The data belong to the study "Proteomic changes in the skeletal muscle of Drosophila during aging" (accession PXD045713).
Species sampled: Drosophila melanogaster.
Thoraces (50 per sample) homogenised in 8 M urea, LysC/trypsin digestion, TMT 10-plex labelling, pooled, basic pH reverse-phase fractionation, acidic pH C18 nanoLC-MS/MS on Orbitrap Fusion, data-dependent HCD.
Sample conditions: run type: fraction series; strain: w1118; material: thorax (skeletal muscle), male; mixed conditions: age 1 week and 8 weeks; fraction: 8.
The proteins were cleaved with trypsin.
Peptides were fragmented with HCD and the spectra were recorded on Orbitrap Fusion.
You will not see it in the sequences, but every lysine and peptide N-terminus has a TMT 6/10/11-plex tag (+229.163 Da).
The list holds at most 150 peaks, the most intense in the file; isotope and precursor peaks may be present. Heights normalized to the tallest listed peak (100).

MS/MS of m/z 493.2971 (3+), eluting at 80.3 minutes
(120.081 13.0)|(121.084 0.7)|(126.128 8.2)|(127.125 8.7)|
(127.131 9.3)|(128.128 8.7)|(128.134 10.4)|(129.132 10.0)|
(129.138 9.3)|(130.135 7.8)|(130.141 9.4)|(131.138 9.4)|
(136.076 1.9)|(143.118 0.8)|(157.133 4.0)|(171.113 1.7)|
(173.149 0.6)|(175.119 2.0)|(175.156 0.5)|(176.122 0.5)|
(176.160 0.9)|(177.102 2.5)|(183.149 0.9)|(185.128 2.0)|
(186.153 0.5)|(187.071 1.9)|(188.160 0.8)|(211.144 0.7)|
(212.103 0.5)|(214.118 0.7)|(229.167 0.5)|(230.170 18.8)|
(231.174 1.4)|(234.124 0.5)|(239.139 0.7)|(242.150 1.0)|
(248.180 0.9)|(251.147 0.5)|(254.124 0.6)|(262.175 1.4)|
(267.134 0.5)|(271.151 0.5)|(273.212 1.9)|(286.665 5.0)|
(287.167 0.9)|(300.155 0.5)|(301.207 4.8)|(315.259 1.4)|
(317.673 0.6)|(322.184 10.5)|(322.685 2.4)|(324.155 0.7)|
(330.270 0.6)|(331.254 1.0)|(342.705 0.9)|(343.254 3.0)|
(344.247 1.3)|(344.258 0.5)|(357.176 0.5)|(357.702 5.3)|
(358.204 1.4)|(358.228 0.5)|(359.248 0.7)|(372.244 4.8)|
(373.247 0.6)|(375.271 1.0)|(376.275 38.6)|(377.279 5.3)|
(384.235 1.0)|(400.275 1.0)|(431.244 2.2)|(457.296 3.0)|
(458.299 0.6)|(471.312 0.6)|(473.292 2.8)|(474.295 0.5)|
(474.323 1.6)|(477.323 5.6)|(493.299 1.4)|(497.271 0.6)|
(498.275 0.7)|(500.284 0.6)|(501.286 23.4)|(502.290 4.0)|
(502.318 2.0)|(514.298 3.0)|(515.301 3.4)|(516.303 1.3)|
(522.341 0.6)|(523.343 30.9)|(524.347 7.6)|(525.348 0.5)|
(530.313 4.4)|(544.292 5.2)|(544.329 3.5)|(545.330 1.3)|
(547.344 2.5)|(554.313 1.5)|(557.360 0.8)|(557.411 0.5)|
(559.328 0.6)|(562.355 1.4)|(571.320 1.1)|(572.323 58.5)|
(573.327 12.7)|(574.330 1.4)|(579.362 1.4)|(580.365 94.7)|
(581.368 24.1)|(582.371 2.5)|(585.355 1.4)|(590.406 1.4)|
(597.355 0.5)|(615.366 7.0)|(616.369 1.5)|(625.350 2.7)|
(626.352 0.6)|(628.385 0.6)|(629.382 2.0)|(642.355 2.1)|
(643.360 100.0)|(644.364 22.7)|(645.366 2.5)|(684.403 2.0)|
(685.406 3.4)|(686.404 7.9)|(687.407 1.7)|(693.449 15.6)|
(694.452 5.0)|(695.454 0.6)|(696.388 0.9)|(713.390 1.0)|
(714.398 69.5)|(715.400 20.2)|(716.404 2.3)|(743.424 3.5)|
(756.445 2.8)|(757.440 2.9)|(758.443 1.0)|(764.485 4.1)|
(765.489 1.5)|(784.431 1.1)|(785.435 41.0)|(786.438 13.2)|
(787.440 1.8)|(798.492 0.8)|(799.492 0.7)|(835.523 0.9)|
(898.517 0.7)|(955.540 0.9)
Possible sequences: {"AAEAAAALGFK": 0.99}
Formula: C62[13C]8H114N14[15N]2O18
Share of listed intensity explained: 87%
From protein: Uncharacterized protein, isoform C (BcDNA:RE30346, Q9VCD9)
Protein positions: 124-134
Protein's organism: Drosophila melanogaster
Observed mass: 1476.869 Da
Residues the ladder does not order: none
What each peak is: 120.08 = F immonium, 121.08 = F immonium M+1, 126.13 = reporter ion, 127.13 = reporter ion, 127.13 = reporter ion, 128.13 = reporter ion, 128.13 = reporter ion, 129.13 = reporter ion, 129.14 = reporter ion, 130.14 = reporter ion, 130.14 = reporter ion, 131.14 = reporter ion, 143.12 = int(LG-CO), 157.13 = int(AL-CO), 171.11 = int(LG), 185.13 = int(AL), 214.12 = int(AAA), 230.17 = whole tag, 231.17 = whole tag M+1, 242.15 = int(ALG), 262.18 = y2++, 273.21 = a1+, 301.21 = b1+, 344.25 = a2+, 359.25 = y1-NH3+, 372.24 = b2+, 373.25 = b2+ M+1, 376.28 = y1+, 377.28 = y1+ M+1, 473.29 = a3+, 474.30 = a3+ M+1, 493.30 = parent+++, 501.29 = b3+, 502.29 = b3+ M+1, 523.34 = y2+, 524.35 = y2+ M+1, 525.35 = y2+ M+2, 544.33 = a4+, 545.33 = a4+ M+1, 554.31 = b4-H2O+, 562.36 = y3-H2O+, 572.32 = b4+, 573.33 = b4+ M+1, 574.33 = b4+ M+2, 580.37 = y3+, 581.37 = y3+ M+1, 582.37 = y3+ M+2, 615.37 = a5+, 616.37 = a5+ M+1, 625.35 = b5-H2O+, 626.35 = b5-H2O+ M+1, 643.36 = b5+, 644.36 = b5+ M+1, 645.37 = b5+ M+2, 686.40 = a6+, 687.41 = a6+ M+1, 693.45 = y4+, 694.45 = y4+ M+1, 695.45 = y4+ M+2, 696.39 = b6-H2O+, 714.40 = b6+, 715.40 = b6+ M+1, 716.40 = b6+ M+2, 757.44 = a7+, 758.44 = a7+ M+1, 764.49 = y5+, 765.49 = y5+ M+1, 785.44 = b7+, 786.44 = b7+ M+1, 787.44 = b7+ M+2, 835.52 = y6+, 898.52 = b8+, 955.54 = b9+